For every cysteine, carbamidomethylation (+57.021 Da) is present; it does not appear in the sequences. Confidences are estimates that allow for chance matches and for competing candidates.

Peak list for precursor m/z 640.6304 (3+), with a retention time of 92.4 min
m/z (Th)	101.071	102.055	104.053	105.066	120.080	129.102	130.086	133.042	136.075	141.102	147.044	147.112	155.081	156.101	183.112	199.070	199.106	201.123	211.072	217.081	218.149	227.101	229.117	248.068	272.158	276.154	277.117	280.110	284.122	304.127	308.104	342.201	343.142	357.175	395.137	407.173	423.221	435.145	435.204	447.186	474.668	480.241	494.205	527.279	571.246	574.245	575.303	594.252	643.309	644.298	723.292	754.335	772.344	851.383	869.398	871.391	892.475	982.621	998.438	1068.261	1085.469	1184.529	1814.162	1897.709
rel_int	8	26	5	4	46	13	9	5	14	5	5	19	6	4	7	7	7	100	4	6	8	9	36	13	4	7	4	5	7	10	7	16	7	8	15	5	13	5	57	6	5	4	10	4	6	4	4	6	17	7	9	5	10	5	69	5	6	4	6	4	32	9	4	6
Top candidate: DIISCFVSEPEGYFEK (confident)
Molecular formula: C87H126N18O29S
Precursor mass error: +1.8 ppm
Backbone bonds with an ion: 11 of 15
Protein match: CBS domain-containing protein (AXG93_59s1100, A0A176W4Y9)
Order not shown by the fragments: D1-I2, S4-F6, G12-Y13
Identified fragments: Imm-E (102.06) | Imm-F (120.08) | y1-H2O (129.10) | y1-NH3 (130.09) | Imm-C(cam) (133.04) | Imm-Y (136.08) | y1 (147.11) | internal SE-H2O (199.07) | internal EP-CO (199.11) | a2 (201.12) | internal SE (217.08) | internal EP (227.10) | b2 (229.12) | internal SC (248.07) | y2 (276.15) | internal FE (277.12) | internal CF-CO (280.11) | internal PEG (284.12) | internal CF (308.10) | b3 (342.20) | internal SCF (395.14) | internal CFV (407.17) | y3 (423.22) | y7++ (435.20) | internal PEGY (447.19) | internal SCFV (494.21) | b5-H2O (571.25) | internal PEGYF (594.25) | y5 (643.31) | internal PEGYFE (723.29) | y6-H2O (754.34) | y6 (772.34) | y7-H2O (851.38) | y7 (869.40) | y8 (998.44) | y9 (1085.47) | y10 (1184.53)

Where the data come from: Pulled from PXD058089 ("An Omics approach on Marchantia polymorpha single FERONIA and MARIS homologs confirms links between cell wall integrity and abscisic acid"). Species of origin: Marchantia polymorpha. Experimental condition: run type: fraction series; material: thallus with rhizoids; pooled conditions: Tak-1, Tak-2, Mpfer-1, Mpmri-1; extract: strong cation exchange fractionation; fraction: SCX fraction 6. The enzyme used for digestion was trypsin. Mass spectrometer Q Exactive Plus, fragmentation HCD.